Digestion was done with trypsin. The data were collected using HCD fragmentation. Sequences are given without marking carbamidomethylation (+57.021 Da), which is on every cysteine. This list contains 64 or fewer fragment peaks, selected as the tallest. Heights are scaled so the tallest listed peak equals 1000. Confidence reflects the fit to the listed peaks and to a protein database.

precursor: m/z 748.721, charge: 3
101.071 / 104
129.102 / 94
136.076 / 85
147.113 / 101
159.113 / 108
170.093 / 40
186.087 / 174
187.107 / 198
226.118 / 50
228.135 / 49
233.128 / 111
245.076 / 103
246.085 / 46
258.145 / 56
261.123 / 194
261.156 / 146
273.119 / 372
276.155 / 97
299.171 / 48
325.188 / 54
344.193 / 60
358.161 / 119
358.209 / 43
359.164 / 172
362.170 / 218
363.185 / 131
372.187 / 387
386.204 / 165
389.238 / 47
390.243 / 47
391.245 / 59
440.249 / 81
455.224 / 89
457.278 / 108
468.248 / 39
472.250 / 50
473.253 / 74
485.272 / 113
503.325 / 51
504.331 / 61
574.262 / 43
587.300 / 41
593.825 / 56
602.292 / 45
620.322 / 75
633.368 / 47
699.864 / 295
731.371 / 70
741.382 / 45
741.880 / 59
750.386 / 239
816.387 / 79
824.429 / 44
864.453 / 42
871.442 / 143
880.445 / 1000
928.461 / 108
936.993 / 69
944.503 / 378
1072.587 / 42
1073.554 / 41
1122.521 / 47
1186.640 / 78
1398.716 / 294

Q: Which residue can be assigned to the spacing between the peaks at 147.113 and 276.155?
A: The match is glutamate (E): gap 129.042, residue mass 129.043.

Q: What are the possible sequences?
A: {"VSGQIPYTPDNKPVQGSISEK": 0.99}

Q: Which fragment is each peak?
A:
101.07 immonium Q
129.10 y1-18
136.08 immonium Y
147.11 y1
159.11 a2
186.09 int(GQ)
187.11 b2
226.12 b3-18
228.14 int(VQ)
233.13 int(PY-28)
258.15 y2-18
261.12 int(PY)
273.12 int(SGQ)
276.16 y2
299.17 int(GQI)
325.19 int(PVQ)
344.19 a4
362.17 int(PYT)
363.19 y3
372.19 b4
386.20 int(SGQI)
455.22 int(PDNK)
457.28 a5
468.25 b5-17
485.27 b5
593.83 y11^2
620.32 y6
699.86 y13^2
741.38 y14-18^2
741.88 y14-17^2
750.39 y14^2
871.44 y16-18^2
880.45 y16^2
936.99 y17^2
944.50 y9
1186.64 y11
1398.72 y13

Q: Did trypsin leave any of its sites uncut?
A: Zero.

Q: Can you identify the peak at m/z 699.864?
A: mz=699.864; ion=y13^2; description=the last 13 residues (PDNKPVQGSISEK), charge 2+

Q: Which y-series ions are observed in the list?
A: y1, y2, y3, y6, y9, y11, y13, y14, y16 and y17.